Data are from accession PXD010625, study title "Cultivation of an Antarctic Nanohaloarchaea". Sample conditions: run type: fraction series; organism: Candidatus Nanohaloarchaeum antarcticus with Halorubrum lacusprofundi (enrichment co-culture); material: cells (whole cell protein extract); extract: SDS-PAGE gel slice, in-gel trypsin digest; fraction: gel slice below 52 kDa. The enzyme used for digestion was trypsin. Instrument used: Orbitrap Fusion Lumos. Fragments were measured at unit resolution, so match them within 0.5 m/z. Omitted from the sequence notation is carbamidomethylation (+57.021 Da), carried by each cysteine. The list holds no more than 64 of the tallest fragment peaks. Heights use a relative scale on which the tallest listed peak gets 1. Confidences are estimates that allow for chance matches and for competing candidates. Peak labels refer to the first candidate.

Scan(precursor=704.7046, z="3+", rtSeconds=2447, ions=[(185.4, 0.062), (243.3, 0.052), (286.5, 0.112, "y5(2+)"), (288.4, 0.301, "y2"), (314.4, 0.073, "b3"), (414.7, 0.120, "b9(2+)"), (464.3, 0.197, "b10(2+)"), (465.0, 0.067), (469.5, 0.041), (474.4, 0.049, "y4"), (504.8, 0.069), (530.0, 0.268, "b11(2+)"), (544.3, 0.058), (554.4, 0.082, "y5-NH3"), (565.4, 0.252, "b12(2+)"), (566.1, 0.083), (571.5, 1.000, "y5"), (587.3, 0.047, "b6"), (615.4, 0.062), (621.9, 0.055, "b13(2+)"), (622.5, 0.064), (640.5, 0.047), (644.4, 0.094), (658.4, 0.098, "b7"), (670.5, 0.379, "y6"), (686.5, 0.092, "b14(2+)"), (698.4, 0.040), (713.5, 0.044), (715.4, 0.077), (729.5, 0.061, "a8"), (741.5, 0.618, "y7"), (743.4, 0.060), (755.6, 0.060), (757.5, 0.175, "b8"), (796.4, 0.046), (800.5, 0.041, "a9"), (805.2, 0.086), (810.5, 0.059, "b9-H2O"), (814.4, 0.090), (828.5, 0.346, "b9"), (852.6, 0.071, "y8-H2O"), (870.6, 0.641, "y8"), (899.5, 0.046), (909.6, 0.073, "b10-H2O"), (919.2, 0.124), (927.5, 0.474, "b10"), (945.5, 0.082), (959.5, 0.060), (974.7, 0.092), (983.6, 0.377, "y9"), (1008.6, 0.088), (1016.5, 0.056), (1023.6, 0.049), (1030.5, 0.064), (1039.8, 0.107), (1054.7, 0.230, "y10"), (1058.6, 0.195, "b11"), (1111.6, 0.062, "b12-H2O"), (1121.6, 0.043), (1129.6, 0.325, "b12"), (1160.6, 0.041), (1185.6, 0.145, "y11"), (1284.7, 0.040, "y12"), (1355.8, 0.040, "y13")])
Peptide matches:
- IAEDTGAVAVMALEAVPADIR - confident
Mods: none; Chemical formula: C91H154N24O31S; Calculated mass: 2111.0933 Da; Precursor mass error: -0.6 ppm; Share of listed intensity explained: 78%; Bond coverage: 14 of 20; Observed mass: 2111.092 Da